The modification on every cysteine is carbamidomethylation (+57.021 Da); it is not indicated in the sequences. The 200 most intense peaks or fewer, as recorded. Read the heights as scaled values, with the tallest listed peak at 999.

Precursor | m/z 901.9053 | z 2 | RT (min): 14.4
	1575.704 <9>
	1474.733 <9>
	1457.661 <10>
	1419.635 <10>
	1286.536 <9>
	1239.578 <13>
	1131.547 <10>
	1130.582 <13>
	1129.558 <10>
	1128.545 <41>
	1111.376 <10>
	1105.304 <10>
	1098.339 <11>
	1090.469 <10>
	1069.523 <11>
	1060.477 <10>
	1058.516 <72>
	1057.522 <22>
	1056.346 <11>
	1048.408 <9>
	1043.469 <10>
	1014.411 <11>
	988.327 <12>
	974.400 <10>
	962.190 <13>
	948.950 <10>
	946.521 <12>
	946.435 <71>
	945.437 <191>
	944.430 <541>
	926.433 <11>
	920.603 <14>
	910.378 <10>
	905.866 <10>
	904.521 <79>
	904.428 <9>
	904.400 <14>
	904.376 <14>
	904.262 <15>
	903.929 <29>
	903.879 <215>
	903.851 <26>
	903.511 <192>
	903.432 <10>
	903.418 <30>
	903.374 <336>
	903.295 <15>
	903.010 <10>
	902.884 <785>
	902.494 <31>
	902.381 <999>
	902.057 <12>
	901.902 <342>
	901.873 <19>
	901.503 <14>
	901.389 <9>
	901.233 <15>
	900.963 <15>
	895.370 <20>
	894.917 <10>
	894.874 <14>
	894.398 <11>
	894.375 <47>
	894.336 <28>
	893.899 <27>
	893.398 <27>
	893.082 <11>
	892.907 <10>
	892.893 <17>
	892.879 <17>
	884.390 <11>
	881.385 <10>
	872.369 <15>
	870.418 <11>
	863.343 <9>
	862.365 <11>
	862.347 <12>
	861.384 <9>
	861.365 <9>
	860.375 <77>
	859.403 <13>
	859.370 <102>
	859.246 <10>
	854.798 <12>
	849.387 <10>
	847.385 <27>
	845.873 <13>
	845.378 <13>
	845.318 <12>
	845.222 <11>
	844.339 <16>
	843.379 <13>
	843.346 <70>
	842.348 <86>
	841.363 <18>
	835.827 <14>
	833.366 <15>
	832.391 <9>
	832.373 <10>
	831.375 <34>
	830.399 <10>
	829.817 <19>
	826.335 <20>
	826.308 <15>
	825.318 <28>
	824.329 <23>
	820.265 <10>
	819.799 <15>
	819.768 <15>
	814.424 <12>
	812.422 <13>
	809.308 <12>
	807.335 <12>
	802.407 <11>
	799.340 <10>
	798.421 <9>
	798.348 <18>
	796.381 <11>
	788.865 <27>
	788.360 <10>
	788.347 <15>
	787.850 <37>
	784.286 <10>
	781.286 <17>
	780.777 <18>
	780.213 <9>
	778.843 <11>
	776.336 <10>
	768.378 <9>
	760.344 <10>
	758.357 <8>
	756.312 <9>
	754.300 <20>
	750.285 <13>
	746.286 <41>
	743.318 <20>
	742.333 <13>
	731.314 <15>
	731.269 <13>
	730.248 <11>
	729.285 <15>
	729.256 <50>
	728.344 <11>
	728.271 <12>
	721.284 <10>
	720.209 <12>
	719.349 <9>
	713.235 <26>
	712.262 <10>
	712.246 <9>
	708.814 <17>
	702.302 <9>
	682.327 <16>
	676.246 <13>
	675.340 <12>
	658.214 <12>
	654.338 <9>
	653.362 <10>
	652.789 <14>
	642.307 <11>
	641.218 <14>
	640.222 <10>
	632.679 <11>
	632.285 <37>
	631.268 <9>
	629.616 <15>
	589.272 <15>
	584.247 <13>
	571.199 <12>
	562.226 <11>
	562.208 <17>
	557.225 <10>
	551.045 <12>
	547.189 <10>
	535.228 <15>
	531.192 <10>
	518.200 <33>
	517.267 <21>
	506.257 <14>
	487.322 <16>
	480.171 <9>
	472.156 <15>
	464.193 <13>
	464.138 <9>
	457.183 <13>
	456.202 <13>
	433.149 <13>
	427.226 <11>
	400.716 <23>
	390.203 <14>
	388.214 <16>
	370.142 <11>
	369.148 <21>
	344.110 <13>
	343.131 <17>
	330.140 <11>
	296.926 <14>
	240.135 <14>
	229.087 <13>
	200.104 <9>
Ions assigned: [(388.214, "y4"), (517.267, "y5"), (632.285, "y6"), (760.344, "y7"), (847.385, "y8"), (944.430, "y9"), (1057.522, "y10"), (1128.545, "y11"), (708.814, "y13(2+)"), (787.850, "y15(2+)"), (330.140, "b3"), (547.189, "b5"), (746.286, "b7"), (859.370, "b8"), (1043.469, "b10"), (1286.536, "b12"), (742.333, "y7-H2O"), (743.318, "y7-NH3"), (926.433, "y9-H2O"), (1239.578, "y12-NH3"), (728.344, "y14-H2O(2+)"), (778.843, "y15-H2O(2+)"), (369.148, "b4-H2O"), (658.214, "b6-NH3"), (728.271, "b7-H2O"), (729.256, "b7-NH3"), (841.363, "b8-H2O"), (842.348, "b8-NH3"), (831.375, "a8"), (892.893, "parent-H2O(2+)"), (893.398, "parent-NH3(2+)"), (901.902, "parent(2+)"), (200.104, "internal-QA"), (433.149, "internal-NTGC"), (788.347, "y15(2+) isotope"), (832.373, "a8 isotope"), (843.346, "b8-NH3 isotope"), (860.375, "b8 isotope"), (861.384, "b8 2nd isotope"), (893.899, "parent-NH3(2+) isotope"), (894.398, "parent-NH3(2+) 2nd isotope"), (945.437, "y9 isotope"), (946.435, "y9 2nd isotope"), (1129.558, "y11 isotope")]
Likeliest peptide: NNTGCQALPSQDEGPSK, confident
Modified residues: only the fixed ones; Calculated monoisotopic mass: 1801.7901 Da; Matched intensity: 32%; Bond coverage: 12 of 16; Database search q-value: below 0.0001; Source protein: Polymeric immunoglobulin receptor (PIGR, P01833); Location: 499-515; Species: Homo sapiens; Measured neutral mass: 1801.796 Da; Specificity: one end was not made by the enzyme; Order not shown by the fragments: G14-K17

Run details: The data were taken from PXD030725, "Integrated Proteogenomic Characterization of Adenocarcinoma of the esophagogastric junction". The sample comes from Homo sapiens. The sample: material: esophagogastric junction tissue. Proteins were digested with trypsin. Instrument used: autoflex.